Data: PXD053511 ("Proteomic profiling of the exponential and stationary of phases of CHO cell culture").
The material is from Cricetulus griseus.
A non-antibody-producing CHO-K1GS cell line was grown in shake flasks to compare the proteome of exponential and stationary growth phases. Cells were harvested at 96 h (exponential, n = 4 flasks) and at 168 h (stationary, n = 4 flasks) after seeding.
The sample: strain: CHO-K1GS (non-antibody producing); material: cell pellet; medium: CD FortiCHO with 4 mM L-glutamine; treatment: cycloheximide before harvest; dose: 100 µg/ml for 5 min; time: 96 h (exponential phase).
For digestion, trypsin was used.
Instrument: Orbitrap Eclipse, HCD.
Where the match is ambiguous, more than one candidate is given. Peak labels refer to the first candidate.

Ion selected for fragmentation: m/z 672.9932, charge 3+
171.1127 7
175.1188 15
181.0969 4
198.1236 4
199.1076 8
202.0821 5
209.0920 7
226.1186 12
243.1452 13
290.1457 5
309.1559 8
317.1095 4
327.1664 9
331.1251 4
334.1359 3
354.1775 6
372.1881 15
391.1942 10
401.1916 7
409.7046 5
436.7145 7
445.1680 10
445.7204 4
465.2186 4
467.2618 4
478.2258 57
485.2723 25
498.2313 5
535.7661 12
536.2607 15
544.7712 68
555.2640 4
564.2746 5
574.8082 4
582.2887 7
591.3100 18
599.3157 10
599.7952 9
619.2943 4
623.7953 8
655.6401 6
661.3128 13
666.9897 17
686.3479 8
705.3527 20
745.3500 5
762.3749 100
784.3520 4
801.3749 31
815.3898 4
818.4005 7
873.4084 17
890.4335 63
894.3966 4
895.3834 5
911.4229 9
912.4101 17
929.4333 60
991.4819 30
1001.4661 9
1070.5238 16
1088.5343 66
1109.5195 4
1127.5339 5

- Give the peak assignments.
  175.1188 y1+ +R; 290.1457 y2+ +D; 391.1942 y3+ +T; 478.2258 y4+ +S; 591.3100 y5+ +I; 705.3527 y6+ +N; 762.3749 y7+ +G; 890.4335 y8+ +Q; 445.7204 y8++; 991.4819 y9+ +T; 1088.5343 y10+ +P; 544.7712 y10++; 243.1452 b2+ +NK; 372.1881 b3+ +E; 485.2723 b4+ +I; 599.3157 b5+ +N; 686.3479 b6+ +S; 801.3749 b7+ +D; 401.1916 b7++; 929.4333 b8+ +Q; 465.2186 b8++; 1127.5339 b10+ +PT; 564.2746 b10++; 745.3500 y7-NH3+; 873.4084 y8-NH3+; 436.7145 y8-H2O++; 1070.5238 y10-H2O+; 535.7661 y10-H2O++; 536.2607 y10-NH3++; 599.7952 y11-H2O++; 226.1186 b2-NH3+; 354.1775 b3-H2O+; 467.2618 b4-H2O+; 582.2887 b5-NH3+; 784.3520 b7-NH3+; 911.4229 b8-H2O+; 912.4101 b8-NH3+; 1109.5195 b10-H2O+; 555.2640 b10-H2O++; 619.2943 b11-H2O++; 666.9897 precursor-H2O+++; 171.1127 int(PT-CO); 181.0969 int(PT-H2O); 199.1076 int(PT); 202.0821 int(NS); 309.1559 int(QPT-H2O); 317.1095 int(NSD); 327.1664 int(QPT); 331.1251 int(SDQ); 445.1680 int(NSDQ); 498.2313 int(PTQGN)

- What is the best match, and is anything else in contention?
  NKEINSDQPTQGNISTDR
Probability correct: 99%
Other contenders: none

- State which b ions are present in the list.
  b2, b3, b4, b5, b6, b7, b8 and b10.

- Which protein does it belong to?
  PDS5 cohesin associated factor A (Pds5a, A0A8C2LFI0), residues 1217 to 1234 (shared; other genes: 1).

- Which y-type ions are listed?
  y1, y2, y3, y4, y5, y6, y7, y8, y9 and y10.